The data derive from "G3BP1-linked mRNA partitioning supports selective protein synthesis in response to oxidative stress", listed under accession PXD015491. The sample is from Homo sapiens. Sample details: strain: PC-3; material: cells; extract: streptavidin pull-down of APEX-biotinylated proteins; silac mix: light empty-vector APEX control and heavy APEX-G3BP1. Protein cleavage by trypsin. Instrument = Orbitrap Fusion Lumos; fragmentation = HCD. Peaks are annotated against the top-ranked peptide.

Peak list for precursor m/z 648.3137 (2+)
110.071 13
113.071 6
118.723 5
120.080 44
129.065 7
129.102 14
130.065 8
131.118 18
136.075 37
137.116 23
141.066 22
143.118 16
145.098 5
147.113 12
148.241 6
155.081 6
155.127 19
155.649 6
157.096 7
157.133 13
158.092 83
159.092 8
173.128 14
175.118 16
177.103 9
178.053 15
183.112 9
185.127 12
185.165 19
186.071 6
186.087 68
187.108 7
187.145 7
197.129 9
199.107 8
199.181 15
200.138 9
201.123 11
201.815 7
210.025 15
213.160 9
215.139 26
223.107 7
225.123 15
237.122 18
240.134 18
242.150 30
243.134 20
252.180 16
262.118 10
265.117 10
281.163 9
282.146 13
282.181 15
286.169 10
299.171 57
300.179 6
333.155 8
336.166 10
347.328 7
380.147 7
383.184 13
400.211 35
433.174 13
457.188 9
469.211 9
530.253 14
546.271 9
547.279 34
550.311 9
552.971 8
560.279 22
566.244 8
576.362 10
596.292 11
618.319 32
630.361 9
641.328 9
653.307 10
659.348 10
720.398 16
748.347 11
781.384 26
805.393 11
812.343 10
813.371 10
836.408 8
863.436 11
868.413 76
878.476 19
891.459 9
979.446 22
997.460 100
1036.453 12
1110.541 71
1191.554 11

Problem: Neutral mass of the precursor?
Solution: The m/z less the proton mass (1.00728), all multiplied by 2, is 1294.613 Da.

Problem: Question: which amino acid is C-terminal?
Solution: Lysine (K)

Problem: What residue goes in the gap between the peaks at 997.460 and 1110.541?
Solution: Gap of 113.081 observed, consistent with residue mass 113.084 for leucine or isoleucine (L/I).

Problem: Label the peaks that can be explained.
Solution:
y(1): 155.13
y(2): 286.17
y(3): 400.21
y(4): 547.28
y(5): 618.32
y(6): 781.38
y(7): 868.41
y(8): 997.46
y(9): 1110.54
b(2): 186.09
b(3): 299.17
y(1)-H2O: 137.12
y(3)-NH3: 383.18
y(4)-NH3: 530.25
y(8)-H2O: 979.45
b(3)-H2O: 281.16
b(3)-NH3: 282.15
a(2): 158.09
AL-CO internal: 157.13
AL internal: 185.13
LE-CO internal: 215.14
LE-H2O internal: 225.12
LE internal: 243.13
FN internal: 262.12
AFN internal: 333.16
ESY internal: 380.15
SYAF internal: 469.21
imm(F): 120.08
imm(Y): 136.08

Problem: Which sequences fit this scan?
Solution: NALESYAFNMK[+8.0142]
Confidence: very strong

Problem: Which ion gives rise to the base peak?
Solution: m/z 997.460 = y(8); the last 8 residues (ESYAFNMK), charge 1+.

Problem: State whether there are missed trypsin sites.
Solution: No missed sites.

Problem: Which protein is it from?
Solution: Heat shock 70 kDa protein 1-like (HSPA1L, P34931), residues 542 to 552 (not unique: other genes encoding it, 1).